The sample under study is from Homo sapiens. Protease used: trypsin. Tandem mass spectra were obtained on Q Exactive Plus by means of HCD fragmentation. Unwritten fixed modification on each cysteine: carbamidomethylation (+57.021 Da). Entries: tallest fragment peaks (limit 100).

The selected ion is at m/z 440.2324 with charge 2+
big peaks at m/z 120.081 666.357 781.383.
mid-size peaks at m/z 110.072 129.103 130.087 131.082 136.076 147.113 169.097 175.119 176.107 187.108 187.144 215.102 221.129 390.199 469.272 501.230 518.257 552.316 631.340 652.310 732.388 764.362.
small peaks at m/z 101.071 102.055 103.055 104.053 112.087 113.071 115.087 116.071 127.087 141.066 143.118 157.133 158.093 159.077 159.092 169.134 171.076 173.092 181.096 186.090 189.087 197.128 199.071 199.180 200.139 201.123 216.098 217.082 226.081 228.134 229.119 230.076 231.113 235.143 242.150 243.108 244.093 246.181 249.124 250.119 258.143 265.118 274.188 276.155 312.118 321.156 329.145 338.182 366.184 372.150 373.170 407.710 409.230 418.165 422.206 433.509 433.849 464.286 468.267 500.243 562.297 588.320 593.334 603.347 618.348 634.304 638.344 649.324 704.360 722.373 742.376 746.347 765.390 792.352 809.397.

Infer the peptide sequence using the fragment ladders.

The precursor has m/z 440.2324 and charge 2+, which gives a neutral mass of 878.450 Da.

From a start of water plus a proton (19.018), the y ions read from the C-terminal end:
y1 147.113: +128.095 = K
y2 276.155: +129.042 = E
y3 390.199: +114.044 = N
y4 518.257: +128.058 = Q
y5 631.340: +113.083 = L/I
y6 732.388: +101.048 = T
Remaining mass between the last y ion and MH+: 147.07 = F

The spectrum matches FTIQNEK, whose calculated mass is 878.450 Da. Telling L from I takes more than these masses.

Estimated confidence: very strong
Labelled peaks: immonium Q (101.07), immonium E (102.06), immonium F (120.08), y1-H2O (129.10), y1-NH3 (130.09), y1 (147.11), a2 (221.13), b2-H2O (231.11), b2 (249.12), y2-H2O (258.14), y2 (276.16), internal QNE (372.15), y3-NH3 (373.17), y3 (390.20), y4-H2O (500.24), y4-NH3 (501.23), y4 (518.26), y5 (631.34), y6 (732.39)